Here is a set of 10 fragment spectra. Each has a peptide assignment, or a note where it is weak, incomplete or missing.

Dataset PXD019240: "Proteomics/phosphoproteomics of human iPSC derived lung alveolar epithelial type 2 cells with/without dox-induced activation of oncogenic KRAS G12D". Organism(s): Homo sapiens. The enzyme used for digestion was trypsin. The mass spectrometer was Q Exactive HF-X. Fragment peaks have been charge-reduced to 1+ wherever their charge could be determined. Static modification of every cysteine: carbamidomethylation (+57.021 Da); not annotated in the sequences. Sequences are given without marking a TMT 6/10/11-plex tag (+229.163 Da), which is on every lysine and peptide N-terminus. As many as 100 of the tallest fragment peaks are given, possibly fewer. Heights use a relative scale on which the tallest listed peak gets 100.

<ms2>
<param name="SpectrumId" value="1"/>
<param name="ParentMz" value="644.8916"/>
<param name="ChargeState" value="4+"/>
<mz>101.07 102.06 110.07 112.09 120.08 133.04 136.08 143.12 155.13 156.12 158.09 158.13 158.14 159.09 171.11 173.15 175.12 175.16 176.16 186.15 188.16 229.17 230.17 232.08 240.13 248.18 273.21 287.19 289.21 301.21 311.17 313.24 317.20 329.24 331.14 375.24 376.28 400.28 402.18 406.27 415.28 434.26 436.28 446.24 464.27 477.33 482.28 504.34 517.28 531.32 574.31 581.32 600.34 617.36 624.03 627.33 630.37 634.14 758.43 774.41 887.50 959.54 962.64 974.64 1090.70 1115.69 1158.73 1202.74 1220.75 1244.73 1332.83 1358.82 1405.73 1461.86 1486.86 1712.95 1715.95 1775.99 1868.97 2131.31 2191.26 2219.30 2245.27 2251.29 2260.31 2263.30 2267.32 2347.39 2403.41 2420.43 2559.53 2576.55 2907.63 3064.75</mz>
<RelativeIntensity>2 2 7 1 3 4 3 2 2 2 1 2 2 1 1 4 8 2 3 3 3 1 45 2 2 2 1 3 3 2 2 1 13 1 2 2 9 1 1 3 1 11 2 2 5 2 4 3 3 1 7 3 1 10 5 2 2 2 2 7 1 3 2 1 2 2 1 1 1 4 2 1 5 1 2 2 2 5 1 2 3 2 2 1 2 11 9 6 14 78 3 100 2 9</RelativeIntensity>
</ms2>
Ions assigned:
y1 +K 376.28
y2 +Q 504.34
y4 +TK 962.64
y5 +Q 1090.70
y7 +LE 1332.83
y8 +E 1461.86
y12 2131.31
b1 +S 317.20
b2 +E 446.24
b3 +A 517.28
b4 +I 630.37
b5 +Q 758.43
b6 +K 1115.69
b7 +E 1244.73
b9 +LE 1486.86
b11 +QT 1715.95
a1 289.21
precursor 2576.55
immonium Q 101.07
immonium E 102.06
cleaved tag 230.17
Match: SEAIQKELEQTKQK
Confidence in the match: 90%

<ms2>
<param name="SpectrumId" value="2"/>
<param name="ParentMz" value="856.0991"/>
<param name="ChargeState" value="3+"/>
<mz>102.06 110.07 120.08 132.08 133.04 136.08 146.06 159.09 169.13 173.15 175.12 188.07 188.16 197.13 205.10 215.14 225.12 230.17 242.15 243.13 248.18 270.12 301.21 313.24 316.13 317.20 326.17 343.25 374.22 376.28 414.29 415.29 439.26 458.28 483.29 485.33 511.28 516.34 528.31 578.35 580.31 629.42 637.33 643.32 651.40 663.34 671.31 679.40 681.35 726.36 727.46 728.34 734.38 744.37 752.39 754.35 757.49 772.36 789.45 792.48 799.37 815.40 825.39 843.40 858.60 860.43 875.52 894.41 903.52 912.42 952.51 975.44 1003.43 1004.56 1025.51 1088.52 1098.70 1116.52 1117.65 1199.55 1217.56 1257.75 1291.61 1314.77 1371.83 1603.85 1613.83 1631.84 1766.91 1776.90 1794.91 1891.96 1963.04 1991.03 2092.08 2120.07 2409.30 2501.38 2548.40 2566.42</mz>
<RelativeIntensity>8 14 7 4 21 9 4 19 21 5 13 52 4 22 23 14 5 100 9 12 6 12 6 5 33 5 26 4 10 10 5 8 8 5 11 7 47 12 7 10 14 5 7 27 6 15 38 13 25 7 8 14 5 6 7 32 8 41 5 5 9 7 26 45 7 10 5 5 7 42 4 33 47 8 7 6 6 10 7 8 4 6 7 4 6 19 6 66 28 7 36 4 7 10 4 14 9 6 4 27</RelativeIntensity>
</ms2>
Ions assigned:
y1 +W 205.10
b1 +S 317.20
b2 +G 374.22
b3 +H 511.28
b4 +C 671.31
b5 +T 772.36
b6 +A 843.40
b7 +C 1003.43
b8 +L 1116.52
b9 +T 1217.56
b11 +GK 1631.84
b12 +Y 1794.91
b13 +P 1891.96
b14 +V 1991.03
b15 +E 2120.07
y2-H2O 316.13
y16-NH3 2+ 1088.52
b5-H2O 754.35
b6-H2O 825.39
b9-H2O 1199.55
b11-H2O 1613.83
b12-H2O 1776.90
a3 483.29
a4 643.32
a5 744.37
a6 815.40
a7 975.44
a11 1603.85
a12 1766.91
a14 1963.04
a15 2092.08
int(PVE) 326.17
int(PVEL) 439.26
int(TGK) 516.34
int(GKY) 578.35
int(LTGK) 629.42
int(TGKY) 679.40
immonium E 102.06
immonium H 110.07
immonium C(cam) 133.04
immonium Y 136.08
immonium W 159.09
cleaved tag 230.17
Match: SGHCTACLTGKYPVELEW
Confidence in the match: 99%

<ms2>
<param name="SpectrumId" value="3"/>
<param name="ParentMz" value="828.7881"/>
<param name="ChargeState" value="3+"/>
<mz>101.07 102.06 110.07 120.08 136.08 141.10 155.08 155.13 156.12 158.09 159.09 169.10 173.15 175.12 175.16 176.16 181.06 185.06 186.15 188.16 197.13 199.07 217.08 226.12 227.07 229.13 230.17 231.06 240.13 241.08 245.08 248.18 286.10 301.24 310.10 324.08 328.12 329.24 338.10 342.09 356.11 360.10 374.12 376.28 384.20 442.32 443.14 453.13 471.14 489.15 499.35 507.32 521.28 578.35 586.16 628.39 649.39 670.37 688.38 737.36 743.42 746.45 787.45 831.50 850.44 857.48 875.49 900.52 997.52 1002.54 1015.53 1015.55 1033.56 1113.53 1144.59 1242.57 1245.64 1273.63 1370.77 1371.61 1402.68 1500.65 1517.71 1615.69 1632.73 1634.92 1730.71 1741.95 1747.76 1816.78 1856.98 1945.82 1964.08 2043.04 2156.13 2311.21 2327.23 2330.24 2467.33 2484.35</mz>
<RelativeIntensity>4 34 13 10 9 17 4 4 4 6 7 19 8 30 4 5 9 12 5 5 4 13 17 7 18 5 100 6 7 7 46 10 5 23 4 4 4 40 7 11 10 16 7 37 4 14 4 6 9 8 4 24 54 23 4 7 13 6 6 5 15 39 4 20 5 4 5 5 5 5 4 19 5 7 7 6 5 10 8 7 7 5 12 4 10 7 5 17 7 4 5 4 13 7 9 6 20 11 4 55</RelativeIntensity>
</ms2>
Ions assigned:
y1 +R 175.12
y5 521.28
y7 +TD 737.36
y8 +L 850.44
y10 +YK 1370.77
y14 1741.95
y15 +D 1856.98
y17 +GE 2043.04
y18 +I 2156.13
b1 +V 329.24
b2 +I 442.32
b3 +G 499.35
b4 +E 628.39
b5 +D 743.42
b8 +GQS 1015.53
b11 +VYK 1634.92
b14 +LTD 1964.08
y1-NH3 158.09
y2-NH3 229.13
b8-H2O 997.52
a1 301.24
precursor 2484.35
immonium Q 101.07
immonium E 102.06
immonium F 120.08
immonium Y 136.08
cleaved tag 230.17
Match: VIGEDGQSVYKLTDFGAAR
Confidence in the match: 99%

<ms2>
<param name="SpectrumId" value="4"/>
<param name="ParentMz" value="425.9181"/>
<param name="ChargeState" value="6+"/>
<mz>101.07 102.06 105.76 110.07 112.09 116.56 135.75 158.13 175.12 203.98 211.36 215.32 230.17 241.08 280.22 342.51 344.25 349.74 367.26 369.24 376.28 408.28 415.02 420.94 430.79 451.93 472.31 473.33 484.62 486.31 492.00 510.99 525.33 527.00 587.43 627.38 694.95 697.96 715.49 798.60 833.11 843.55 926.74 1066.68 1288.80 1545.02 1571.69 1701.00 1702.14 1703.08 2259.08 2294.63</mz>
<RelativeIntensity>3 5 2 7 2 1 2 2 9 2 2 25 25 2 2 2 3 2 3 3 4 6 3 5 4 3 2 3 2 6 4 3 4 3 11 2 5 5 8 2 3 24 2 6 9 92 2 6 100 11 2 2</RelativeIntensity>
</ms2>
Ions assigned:
y1 +R 175.12
y7 1066.68
y10 3+ +TGE 451.93
b1 +K 587.43
b2 +Q 715.49
b3 +Q 843.55
b4 2+ +Q 486.31
y7-NH3 2+ 525.33
b2-NH3 2+ 349.74
immonium Q 101.07
immonium E 102.06
immonium R-NH3 112.09
cleaved tag 230.17
Match: KQQQEPTGEPSPKRPR
Confidence in the match: 90%

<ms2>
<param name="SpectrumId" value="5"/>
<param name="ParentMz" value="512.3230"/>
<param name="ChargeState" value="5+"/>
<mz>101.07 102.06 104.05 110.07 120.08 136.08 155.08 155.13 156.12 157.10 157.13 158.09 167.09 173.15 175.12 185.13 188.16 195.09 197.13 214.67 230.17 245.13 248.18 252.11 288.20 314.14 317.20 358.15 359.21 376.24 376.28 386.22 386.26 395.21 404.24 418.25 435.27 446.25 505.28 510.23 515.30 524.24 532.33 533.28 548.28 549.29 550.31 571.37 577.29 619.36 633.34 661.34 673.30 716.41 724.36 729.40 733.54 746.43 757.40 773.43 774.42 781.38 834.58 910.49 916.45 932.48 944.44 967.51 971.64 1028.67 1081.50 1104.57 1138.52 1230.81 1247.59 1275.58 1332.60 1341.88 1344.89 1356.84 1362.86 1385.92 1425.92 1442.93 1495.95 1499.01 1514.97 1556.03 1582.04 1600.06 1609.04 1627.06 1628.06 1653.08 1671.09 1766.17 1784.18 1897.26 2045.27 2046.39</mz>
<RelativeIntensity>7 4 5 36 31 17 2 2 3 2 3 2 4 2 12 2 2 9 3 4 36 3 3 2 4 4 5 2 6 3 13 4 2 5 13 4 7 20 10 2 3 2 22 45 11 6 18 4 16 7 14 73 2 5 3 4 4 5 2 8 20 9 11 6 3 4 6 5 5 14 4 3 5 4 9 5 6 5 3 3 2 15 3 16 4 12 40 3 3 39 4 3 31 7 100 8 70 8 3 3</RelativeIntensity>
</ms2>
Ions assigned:
y1 +K 376.28
y2 +K 733.54
y3 +T 834.58
y4 +H 971.64
y5 +G 1028.67
y6 +K 1385.92
y7 +L 1499.01
y8 +T 1600.06
y9 +A 1671.09
y10 +L 1784.18
y11 +I 1897.26
b1 +S 317.20
b2 +S 404.24
b3 +E 533.28
b4 +Q 661.34
b5 +I 774.42
y8-H2O 1582.04
y9-H2O 1653.08
y10-H2O 1766.17
b2-H2O 386.22
b5-NH3 757.40
a2 376.24
a3 505.28
a4 633.34
a5 746.43
int(LA-CO) 157.13
int(GH-CO) 167.09
int(LA) 185.13
int(GH) 195.09
immonium Q 101.07
immonium E 102.06
immonium H 110.07
cleaved tag 230.17
Match: SSEQILATLKGHTKK
Confidence in the match: 99%

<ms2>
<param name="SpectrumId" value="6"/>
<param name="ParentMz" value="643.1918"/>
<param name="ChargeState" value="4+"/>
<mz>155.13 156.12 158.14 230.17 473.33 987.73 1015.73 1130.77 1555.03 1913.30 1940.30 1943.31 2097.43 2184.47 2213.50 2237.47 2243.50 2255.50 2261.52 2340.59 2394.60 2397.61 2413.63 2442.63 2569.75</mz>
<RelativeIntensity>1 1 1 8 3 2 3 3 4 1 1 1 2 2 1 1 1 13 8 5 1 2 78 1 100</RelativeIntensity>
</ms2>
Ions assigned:
y2 +PK 473.33
y9 1555.03
b3 +AKK 1015.73
b10 2097.43
a3 987.73
precursor 2569.75
cleaved tag 230.17
Match: AKKPAGAAKKPK
Confidence in the match: 60%

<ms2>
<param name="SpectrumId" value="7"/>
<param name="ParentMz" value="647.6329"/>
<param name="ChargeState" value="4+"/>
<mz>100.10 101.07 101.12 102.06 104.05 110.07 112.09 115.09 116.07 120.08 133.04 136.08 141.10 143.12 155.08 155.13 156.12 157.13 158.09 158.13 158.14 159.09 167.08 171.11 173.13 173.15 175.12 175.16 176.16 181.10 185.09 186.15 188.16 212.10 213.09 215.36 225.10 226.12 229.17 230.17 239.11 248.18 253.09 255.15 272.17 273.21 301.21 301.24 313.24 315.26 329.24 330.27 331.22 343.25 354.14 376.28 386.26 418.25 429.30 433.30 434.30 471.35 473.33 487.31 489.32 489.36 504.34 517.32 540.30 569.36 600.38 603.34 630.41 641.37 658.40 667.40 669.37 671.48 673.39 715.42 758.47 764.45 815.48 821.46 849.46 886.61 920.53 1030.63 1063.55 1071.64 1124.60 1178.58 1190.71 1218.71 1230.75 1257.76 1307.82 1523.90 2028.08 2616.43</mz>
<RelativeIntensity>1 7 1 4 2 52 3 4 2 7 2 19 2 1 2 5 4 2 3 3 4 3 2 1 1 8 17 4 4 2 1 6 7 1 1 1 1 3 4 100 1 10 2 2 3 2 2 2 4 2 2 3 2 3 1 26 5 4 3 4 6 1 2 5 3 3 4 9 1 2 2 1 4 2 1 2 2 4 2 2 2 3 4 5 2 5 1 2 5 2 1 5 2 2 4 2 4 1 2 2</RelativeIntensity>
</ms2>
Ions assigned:
y1 +R 175.12
y2 +P 272.17
b1 +T 331.22
b2 +S 418.25
b3 +V 517.32
b4 +I 630.41
b5 +Q 758.47
b6 +G 815.48
y1-NH3 158.09
y2-NH3 255.15
a3 489.32
int(HTD) 354.14
immonium Q 101.07
immonium H 110.07
immonium R-NH3 112.09
cleaved tag 230.17
Match: TSVIQGIHTDHNTLKLVPR
Confidence in the match: 90%

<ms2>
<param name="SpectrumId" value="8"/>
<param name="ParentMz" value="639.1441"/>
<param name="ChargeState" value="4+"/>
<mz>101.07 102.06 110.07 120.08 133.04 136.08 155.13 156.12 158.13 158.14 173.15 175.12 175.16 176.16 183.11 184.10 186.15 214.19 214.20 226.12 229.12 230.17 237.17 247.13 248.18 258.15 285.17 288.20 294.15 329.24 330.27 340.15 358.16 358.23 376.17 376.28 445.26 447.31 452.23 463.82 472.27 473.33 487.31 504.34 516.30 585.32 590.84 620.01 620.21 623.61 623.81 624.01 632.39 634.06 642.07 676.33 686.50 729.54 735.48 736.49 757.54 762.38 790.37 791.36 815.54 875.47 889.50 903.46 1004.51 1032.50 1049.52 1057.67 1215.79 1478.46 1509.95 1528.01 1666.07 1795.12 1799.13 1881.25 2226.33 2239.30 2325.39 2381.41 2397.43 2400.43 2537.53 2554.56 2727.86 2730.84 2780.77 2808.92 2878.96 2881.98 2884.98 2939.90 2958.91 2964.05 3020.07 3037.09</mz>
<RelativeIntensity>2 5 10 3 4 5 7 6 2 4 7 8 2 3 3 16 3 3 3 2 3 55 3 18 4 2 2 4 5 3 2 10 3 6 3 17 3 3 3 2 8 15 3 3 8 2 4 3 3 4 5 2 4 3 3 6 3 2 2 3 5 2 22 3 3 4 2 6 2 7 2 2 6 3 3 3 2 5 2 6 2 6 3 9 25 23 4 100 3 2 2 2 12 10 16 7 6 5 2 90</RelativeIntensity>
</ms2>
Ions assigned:
y1 +K 376.28
y2 +Q 504.34
y3 +Q 632.39
y5 +EQ 889.50
b1 +V 329.24
b2 +K 686.50
b3 +E 815.54
b5 +LE 1057.67
b7 +LK 1528.01
y2-NH3 487.31
immonium Q 101.07
immonium E 102.06
immonium H 110.07
cleaved tag 230.17
Match: VKELELKHEQQQK
Confidence in the match: 90%

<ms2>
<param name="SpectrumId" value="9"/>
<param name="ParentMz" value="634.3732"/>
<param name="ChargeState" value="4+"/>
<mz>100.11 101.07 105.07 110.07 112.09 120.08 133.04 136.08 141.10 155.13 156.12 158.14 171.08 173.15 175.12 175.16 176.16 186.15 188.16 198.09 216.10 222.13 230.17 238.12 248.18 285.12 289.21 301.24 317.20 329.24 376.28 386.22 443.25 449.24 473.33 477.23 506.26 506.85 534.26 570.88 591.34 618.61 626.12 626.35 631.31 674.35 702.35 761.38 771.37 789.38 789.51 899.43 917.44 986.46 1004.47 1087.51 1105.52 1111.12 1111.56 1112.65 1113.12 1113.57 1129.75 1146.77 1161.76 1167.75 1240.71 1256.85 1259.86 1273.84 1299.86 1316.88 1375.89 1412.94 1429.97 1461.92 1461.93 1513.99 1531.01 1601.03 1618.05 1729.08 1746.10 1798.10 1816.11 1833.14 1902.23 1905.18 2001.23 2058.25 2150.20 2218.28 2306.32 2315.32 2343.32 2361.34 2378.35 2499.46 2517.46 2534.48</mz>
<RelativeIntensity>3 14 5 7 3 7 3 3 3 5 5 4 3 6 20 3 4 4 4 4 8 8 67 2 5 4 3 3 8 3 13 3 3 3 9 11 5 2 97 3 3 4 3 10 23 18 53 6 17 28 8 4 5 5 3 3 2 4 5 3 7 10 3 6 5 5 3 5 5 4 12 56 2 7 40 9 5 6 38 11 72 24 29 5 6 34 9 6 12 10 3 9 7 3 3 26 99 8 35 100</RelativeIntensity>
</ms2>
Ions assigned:
y1 +R 175.12
y5 789.51
y6 +K 1146.77
y7 +L 1259.86
y8 +G 1316.88
y9 +L 1429.97
y10 +T 1531.01
y11 +S 1618.05
y12 +Q 1746.10
y13 +S 1833.14
y15 +PA 2001.23
y16 +G 2058.25
y17 +C 2218.28
b1 +S 317.20
b2 +C 477.23
b3 +G 534.26
b4 +P 631.31
b5 +A 702.35
b6 +S 789.38
b7 +Q 917.44
b8 +S 1004.47
b9 +T 1105.52
y6-NH3 1129.75
y8-NH3 1299.86
y9-NH3 1412.94
y10-NH3 1513.99
y11-NH3 1601.03
y12-NH3 1729.08
y13-NH3 1816.11
b6-H2O 771.37
b7-H2O 899.43
b8-H2O 986.46
b9-H2O 1087.51
b17-NH3 2343.32
a1 289.21
a2 449.24
a3 506.26
a5 674.35
a6 761.38
precursor 2534.48
int(SQ-H2O) 198.09
int(SQ) 216.10
immonium Q 101.07
immonium R-NH3 112.09
immonium C(cam) 133.04
cleaved tag 230.17
Match: SCGPASQSTLGLKGSLKR
Confidence in the match: 99%

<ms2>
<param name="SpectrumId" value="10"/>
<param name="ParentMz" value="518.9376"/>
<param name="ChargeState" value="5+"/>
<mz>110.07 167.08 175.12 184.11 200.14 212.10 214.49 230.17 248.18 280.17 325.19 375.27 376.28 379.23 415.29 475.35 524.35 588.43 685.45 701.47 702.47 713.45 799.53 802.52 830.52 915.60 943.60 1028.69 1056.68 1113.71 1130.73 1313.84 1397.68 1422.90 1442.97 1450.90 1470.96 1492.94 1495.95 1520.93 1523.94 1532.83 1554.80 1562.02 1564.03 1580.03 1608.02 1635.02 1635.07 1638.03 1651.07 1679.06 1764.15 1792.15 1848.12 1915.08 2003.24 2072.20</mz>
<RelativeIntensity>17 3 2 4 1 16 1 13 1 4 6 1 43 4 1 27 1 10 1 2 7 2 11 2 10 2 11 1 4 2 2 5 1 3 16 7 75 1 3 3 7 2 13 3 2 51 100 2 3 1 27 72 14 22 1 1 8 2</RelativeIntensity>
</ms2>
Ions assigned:
y1 +K 376.28
y2 +V 475.35
y3 +L 588.43
y4 +N 702.47
y5 +P 799.53
b2 +NK 701.47
b3 +E 830.52
b4 +L 943.60
b5 +I 1056.68
b6 +G 1113.71
b7 +K 1470.96
b8 +H 1608.02
b9 +A 1679.06
b10 +I 1792.15
b12 +PN 2003.24
y4-NH3 685.45
a3 802.52
a4 915.60
a5 1028.69
a7 1442.97
a8 1580.03
a9 1651.07
a10 1764.15
int(PN-CO) 184.11
int(PN) 212.10
int(IPN) 325.19
int(GK) 415.29
immonium H 110.07
cleaved tag 230.17
Match: NKELIGKHAIPNLVK
Confidence in the match: 99%